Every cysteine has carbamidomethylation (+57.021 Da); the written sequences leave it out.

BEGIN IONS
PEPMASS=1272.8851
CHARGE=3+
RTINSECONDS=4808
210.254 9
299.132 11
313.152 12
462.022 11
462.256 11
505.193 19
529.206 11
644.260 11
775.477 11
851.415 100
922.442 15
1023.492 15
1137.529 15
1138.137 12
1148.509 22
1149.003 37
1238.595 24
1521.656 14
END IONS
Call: EEDGNVYSESPSQVPDNMAGEGNTATNTAPEYDVTK, 0.60; another sequence or form, 0.40
Precursor neutral mass: 3815.633 Da
Marked peaks: y4 = 462.256, y7 = 851.415, y8 = 922.442, y9 = 1023.492, y10 = 1137.529, y11 = 1238.595, y22++ = 1148.509, b6 = 644.260, b14 = 1521.656, internal PSQ = 313.152, internal PEYD = 505.193, internal PDNMA = 529.206, y22++ 13C = 1149.003

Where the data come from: Organism(s): Arabidopsis thaliana. Enzyme: trypsin.